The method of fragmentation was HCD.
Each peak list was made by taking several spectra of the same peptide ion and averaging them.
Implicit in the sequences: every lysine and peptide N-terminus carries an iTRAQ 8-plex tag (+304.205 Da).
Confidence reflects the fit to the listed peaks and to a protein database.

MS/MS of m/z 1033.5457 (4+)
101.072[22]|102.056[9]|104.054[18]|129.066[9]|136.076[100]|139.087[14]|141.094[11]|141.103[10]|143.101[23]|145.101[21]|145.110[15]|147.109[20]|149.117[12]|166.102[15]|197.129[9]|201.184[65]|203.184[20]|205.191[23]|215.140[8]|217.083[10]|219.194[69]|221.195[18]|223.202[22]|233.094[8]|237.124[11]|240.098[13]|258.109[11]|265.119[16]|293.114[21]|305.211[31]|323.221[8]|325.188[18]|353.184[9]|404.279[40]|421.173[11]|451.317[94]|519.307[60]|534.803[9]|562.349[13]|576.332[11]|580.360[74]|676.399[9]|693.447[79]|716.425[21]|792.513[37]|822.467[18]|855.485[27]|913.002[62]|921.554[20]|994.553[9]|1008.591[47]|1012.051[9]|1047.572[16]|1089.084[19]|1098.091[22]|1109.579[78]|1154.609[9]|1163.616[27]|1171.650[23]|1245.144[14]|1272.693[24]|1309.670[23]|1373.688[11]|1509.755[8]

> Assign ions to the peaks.
451.317 is y1 +K, 580.360 is y2 +E, 693.447 is y3 +L, 792.513 is y4 +V, 921.554 is y5 +E, 1008.591 is y6 +S, 1171.650 is y7 +Y, 1272.693 is y8 +T, 404.279 is b1 +V, 519.307 is b2 +D, 576.332 is b3 +G, 822.467 is b5 +VF, 994.553 is b7 +TA, 1109.579 is b8 +D, 855.485 is b11²⁺ +PAK, 913.002 is b12²⁺ +D, 1012.051 is b14²⁺ +PT, 1047.572 is b15²⁺ +A, 1098.091 is b16²⁺ +T, 1163.616 is b17²⁺ +M, 1245.144 is b18²⁺ +Y, 1309.670 is b19²⁺ +E, 1373.688 is b20²⁺ +Q, 562.349 is y2-H2O, 1089.084 is b16-H2O²⁺, 197.129 is internal-LT-H2O, 215.140 is internal-LT, 217.083 is internal-SE, 233.094 is internal-TM, 237.124 is internal-TY-CO, 240.098 is internal-EQ-H2O, 258.109 is internal-EQ, 265.119 is internal-TY, 293.114 is internal-YE, 421.173 is internal-YEQ, 716.425 is internal-DPAK, 101.072 is imm(Q), 102.056 is imm(E), 104.054 is imm(M), 136.076 is imm(Y), 305.211 is whole tag

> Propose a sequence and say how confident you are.
VDGVFTADPAKDPTATMYEQLTYSEVLEK
Confidence: 99%

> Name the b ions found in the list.
b1, b2, b3, b5, b7, b8, b11, b12, b14, b15, b16, b17, b18, b19 and b20.

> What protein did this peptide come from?
Uridylate kinase (pyrH, P0A7E9), residues 167 to 195.

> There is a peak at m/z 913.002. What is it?
The m/z 913.002 peak is b12²⁺, meaning the first 12 residues (VDGVFTADPAKD), charge 2+.